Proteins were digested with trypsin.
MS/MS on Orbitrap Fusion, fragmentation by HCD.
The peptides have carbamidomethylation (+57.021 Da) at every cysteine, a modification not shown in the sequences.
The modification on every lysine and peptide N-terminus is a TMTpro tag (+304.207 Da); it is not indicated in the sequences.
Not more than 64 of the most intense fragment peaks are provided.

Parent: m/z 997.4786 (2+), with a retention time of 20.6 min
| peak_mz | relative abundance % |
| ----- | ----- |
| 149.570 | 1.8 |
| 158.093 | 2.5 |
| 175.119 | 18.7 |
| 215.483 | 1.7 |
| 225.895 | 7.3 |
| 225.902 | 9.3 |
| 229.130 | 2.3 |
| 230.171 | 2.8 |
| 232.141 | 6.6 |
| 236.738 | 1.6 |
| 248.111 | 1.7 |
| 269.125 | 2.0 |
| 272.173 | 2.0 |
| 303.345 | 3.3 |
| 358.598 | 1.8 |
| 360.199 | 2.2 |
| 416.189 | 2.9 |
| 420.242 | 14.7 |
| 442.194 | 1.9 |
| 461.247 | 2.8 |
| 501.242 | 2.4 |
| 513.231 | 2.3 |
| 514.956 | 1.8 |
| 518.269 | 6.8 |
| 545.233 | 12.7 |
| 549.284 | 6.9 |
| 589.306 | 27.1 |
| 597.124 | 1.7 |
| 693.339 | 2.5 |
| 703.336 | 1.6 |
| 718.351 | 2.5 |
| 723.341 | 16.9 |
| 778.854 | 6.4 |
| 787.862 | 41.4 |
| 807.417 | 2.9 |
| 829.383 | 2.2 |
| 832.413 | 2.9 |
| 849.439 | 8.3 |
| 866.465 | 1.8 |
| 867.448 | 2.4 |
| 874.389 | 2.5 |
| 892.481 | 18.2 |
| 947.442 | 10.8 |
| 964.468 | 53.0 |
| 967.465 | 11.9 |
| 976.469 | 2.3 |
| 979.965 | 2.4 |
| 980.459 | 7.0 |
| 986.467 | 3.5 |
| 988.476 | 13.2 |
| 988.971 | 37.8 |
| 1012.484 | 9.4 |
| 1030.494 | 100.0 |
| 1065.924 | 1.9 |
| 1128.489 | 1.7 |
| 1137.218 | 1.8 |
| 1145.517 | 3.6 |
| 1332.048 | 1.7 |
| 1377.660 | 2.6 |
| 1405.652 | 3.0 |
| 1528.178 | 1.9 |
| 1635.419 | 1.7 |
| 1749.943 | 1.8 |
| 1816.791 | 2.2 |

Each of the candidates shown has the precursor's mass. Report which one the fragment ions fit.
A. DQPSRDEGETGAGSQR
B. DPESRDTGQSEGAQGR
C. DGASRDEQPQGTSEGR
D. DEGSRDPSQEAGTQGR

Result: D, DEGSRDPSQEAGTQGR. The b and y ion matches total 4 for A, 6 for B, 5 for C and 18 for D.

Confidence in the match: 99%
Matched peaks: 158.093 y1-17 | 175.119 y1 | 232.141 y2 | 360.199 y3 | 416.189 int GSRD | 420.242 b1 | 442.194 int PSQE | 461.247 y4 | 501.242 y5-17 | 513.231 int PSQEA | 518.269 y5 | 549.284 b2 | 589.306 y6 | 693.339 b4 | 703.336 b10^2 | 718.351 y7 | 723.341 y14^2 | 778.854 y15-18^2 | 787.862 y15^2 | 829.383 y8-17 | 832.413 b5-17 | 849.439 b5 | 947.442 b6-17 | 964.468 b6 | 988.476 parent-18^2 | 988.971 parent-17^2 | 1012.484 y10-18 | 1030.494 y10 | 1128.489 y11-17 | 1145.517 y11 | 1377.660 a10 | 1405.652 b10